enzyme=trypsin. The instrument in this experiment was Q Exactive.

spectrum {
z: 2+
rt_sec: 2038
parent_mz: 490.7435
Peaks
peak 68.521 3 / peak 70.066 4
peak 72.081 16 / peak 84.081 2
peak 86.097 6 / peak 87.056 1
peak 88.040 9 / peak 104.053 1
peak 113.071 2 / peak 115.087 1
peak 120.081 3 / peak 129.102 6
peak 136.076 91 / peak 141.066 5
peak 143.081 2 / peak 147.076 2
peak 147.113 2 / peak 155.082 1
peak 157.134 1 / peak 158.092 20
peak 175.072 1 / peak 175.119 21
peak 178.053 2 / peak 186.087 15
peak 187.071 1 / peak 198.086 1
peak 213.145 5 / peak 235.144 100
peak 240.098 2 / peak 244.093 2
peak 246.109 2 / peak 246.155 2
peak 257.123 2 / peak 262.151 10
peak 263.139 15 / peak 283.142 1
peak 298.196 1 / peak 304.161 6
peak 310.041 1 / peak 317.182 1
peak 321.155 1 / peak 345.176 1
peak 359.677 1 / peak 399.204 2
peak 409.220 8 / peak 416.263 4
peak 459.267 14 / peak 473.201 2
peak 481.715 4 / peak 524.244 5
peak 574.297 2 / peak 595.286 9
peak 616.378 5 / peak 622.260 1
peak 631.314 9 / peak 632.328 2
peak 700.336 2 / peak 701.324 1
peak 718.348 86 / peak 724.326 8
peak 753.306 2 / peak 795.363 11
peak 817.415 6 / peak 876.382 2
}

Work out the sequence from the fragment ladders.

Precursor record: m/z 490.7435 | charge 2+ | neutral mass 979.472 Da.

The y series goes from the C-terminus, and its starting value is water plus a proton (19.018):
y1 175.119: +156.101 = R
y2 246.155: +71.036 = A
y4 459.267: +213.112 = a gap, perhaps G + R, or N + V
y5 574.297: +115.030 = D
y6 631.314: +57.017 = G
y7 718.348: +87.034 = S
y8 817.415: +99.067 = V
MH+ - last y ion: 163.06 = Y

Result: YVSGD[gap 213.112]AR, incomplete where a mass is shown.

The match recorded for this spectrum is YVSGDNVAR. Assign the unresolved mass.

The gap of 213.112 is NV, calculated 213.111.
Calculated mass 979.472 Da; observed 979.472 Da.

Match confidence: 0.99
Fragment annotation:
235.144 → a2
136.076 → Y immonium
718.348 → y7
175.119 → y1
158.092 → y1-NH3
72.081 → V immonium
263.139 → b2
459.267 → y4
88.040 → D immonium
631.314 → y6
817.415 → y8
700.336 → y7-H2O
246.155 → y2
574.297 → y5
87.056 → N immonium
359.677 → y7++
701.324 → y7-NH3